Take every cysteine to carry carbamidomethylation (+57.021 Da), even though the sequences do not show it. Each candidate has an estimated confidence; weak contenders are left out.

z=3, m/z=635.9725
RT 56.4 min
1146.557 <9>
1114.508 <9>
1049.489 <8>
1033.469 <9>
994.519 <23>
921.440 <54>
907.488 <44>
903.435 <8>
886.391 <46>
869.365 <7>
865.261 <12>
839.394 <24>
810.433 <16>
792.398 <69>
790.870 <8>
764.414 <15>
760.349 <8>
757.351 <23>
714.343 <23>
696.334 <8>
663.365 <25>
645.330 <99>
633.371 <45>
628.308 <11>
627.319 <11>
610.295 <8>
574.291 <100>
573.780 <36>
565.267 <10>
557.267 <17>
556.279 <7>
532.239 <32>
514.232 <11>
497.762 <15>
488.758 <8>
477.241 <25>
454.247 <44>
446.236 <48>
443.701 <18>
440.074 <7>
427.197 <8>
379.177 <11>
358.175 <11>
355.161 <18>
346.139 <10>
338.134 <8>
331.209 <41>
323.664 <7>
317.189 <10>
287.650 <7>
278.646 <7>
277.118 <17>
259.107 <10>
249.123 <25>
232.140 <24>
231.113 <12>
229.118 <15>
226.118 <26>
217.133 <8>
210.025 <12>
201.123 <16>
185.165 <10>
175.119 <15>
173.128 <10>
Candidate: LS[+27.9949]PPYSSPQEFAQDVGR
Reliability: about even
Lower-ranked matches: [+27.9949]-LSPPYSSPQEFAQDVGR, about even
Same sequence; the site is what is uncertain.
From protein: Transcription intermediary factor 1-beta (TRIM28, Q13263); Protein positions: 751-767; Protein's organism: Homo sapiens
Assigned peaks (top candidate):
- y5, 574.291
- y6, 645.330
- y7, 792.398
- y8, 921.440
- y4, 446.236
- y3, 331.209
- y10²⁺, 573.780
- internal-PPYSS, 532.239
- internal-PQ, 226.118
- internal-EF-CO, 249.123
- y15²⁺, 839.394
- y2, 232.140
- internal-PQE, 355.161
- y5-NH3, 557.267
- internal-EF, 277.118
- a2, 201.123
- y1, 175.119
- b2, 229.118
- y6-H2O, 627.319
- y6-NH3, 628.308
- internal-PPY, 358.175
- internal-EF-H2O, 259.107
- y10-NH3²⁺, 565.267
- b10, 1114.508
- y10, 1146.557
- b7, 760.349
- internal-YSS, 338.134
- y8-H2O, 903.435
- y14²⁺, 790.870
- y9, 1049.489
- y5-H2O²⁺, 278.646
- y5-H2O, 556.279
- y5²⁺, 287.650

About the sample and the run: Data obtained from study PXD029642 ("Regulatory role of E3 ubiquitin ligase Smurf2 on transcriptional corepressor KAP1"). The material is from Homo sapiens. Sample details: strain: HEK293T; material: cells; genotype: FLAG-KAP1 overexpression. The digestion used trypsin. Mass spectrometer: Q Exactive. Fragmentation method: HCD.